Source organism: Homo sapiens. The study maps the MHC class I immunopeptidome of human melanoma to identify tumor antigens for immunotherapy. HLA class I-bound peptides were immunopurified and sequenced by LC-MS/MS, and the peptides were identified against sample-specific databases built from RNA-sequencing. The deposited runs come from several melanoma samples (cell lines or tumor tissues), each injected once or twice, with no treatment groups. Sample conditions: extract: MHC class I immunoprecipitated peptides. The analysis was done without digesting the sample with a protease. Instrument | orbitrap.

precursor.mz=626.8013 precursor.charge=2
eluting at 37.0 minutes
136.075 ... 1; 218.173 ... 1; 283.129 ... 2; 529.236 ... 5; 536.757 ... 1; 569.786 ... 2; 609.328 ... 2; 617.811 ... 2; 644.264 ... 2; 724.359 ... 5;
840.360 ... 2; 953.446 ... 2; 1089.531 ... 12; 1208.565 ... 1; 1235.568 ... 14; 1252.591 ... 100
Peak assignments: 283.129 y2 +TY; 609.328 y5 +RGI; 724.359 y6 +D; 529.236 b4; 644.264 b5 +D; 840.360 b7-NH3; 953.446 b8-NH3; 1252.591 p; 136.075 imm(Y)
Putative peptide: RQEDDRGITY
P(correct): 0.90
Other possibilities: none in contention
Modified residues: none
Precursor error: +2.9 ppm
Matched intensity: 78%
Bonds covered: 3 of 9
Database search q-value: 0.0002
Protein match: Sialidase-3 (NEU3, Q9UQ49)
Species: Homo sapiens
Observed mass: 1251.588 Da